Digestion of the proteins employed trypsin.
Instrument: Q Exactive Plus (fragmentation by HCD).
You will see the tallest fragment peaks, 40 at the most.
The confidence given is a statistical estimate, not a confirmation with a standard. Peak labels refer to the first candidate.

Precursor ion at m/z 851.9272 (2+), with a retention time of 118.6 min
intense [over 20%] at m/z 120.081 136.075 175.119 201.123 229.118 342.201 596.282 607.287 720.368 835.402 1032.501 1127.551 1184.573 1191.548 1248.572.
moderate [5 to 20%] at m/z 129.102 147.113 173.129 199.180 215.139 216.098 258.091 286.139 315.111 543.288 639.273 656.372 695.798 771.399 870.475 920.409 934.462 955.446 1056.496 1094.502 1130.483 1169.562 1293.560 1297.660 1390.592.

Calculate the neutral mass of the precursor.
1701.840 Da; that is (m/z − 1.00728) times 2.

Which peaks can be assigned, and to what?
229.118 = b2 | 1184.573 = y11-CH4SO | 1248.572 = y11 | 342.201 = b3 | 201.123 = a2 | 607.287 = y5 | 1127.551 = y10-CH4SO | 835.402 = y7 | 1191.548 = y10 | 720.368 = y6 | 596.282 = y10(2+) | 175.119 = y1 | 543.288 = y5-CH4SO | 656.372 = y6-CH4SO | 771.399 = y7-CH4SO | 934.462 = y8 | 1297.660 = y12-CH4SO | 315.111 = internal GPC(cam) | 258.091 = internal PC(cam) | 1094.502 = y9

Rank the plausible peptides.
DLLLGPC(cam)VDLPM(ox)TSR
Estimated confidence: 0.99
Competing matches: none close

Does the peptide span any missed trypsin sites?
None present.

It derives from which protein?
Rho guanine nucleotide exchange factor 2 (Arhgef2, Q60875), residues 668 to 682.